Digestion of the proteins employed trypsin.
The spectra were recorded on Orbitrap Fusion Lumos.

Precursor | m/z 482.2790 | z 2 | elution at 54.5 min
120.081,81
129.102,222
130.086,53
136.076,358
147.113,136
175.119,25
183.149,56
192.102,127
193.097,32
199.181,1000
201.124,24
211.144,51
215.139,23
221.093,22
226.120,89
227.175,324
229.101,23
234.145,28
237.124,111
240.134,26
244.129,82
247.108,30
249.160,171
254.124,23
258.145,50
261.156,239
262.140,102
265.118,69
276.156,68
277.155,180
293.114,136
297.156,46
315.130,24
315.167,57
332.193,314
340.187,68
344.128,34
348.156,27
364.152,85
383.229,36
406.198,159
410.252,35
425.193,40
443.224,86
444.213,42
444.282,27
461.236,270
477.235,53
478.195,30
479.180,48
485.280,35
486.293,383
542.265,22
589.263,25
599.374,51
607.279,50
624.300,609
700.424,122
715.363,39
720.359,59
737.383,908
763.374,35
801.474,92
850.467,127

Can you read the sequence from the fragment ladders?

The precursor at m/z 482.2790 with charge 2+ has a neutral mass of 962.543 Da.

y-ion ladder, read starting at the C-terminus, from H2O plus a proton (19.018):
y1 147.113: +128.095 = K
y2 261.156: +114.043 = N
y3 332.193: +71.037 = A
y4 461.236: +129.043 = E
y5 624.300: +163.064 = Y
y6 737.383: +113.083 = L/I
y7 850.467: +113.084 = L/I
Step from the final y ion to the whole peptide (MH+): 113.08 = L/I

The peptide in the match is LIIYEANK, at 962.544 Da by calculation. Telling L from I takes more than these masses.

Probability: 99%
Peak annotations:
147.113: y1
261.156: y2
332.193: y3
461.236: y4
624.300: y5
737.383: y6
850.467: y7
227.175: b2
129.102: y1-H2O
130.086: y1-NH3
244.129: y2-NH3
315.167: y3-NH3
443.224: y4-H2O
444.213: y4-NH3
607.279: y5-NH3
720.359: y6-NH3
199.181: a2
249.160: internal IY-CO
265.118: internal YE-CO
277.155: internal IY
293.114: internal YE
315.130: internal EAN
364.152: internal YEA
406.198: internal IYE
477.235: internal IYEA
478.195: internal YEAN
136.076: imm Y